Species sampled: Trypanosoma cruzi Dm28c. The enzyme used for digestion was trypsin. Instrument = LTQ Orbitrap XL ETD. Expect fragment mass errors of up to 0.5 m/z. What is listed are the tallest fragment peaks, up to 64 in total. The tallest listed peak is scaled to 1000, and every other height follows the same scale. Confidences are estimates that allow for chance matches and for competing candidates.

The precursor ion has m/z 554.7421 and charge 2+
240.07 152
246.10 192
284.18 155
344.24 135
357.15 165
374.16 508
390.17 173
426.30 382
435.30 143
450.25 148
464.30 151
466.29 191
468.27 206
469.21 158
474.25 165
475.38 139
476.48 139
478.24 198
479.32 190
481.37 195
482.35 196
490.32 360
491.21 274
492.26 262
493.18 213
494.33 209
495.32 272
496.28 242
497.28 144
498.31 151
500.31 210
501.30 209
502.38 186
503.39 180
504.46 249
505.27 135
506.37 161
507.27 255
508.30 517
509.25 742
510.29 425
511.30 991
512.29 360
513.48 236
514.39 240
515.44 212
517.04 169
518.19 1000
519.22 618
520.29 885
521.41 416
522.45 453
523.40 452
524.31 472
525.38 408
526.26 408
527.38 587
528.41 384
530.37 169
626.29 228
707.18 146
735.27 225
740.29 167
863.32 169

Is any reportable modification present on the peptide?
Modified: yes (cyclisation to pyroglutamate on the N-terminus).

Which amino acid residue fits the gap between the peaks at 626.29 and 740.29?
Taking the difference yields 114.00, in agreement with asparagine (N), residue mass 114.04.

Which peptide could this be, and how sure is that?
[-17.0265]-QQENDHQAR 0.99

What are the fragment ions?
mz,ion
246.10,y2
374.16,y3
511.30,y4
626.29,y5
740.29,y6
435.30,y7++
240.07,b2
735.27,b6
863.32,b7
357.15,y3-NH3
512.29,y4 13C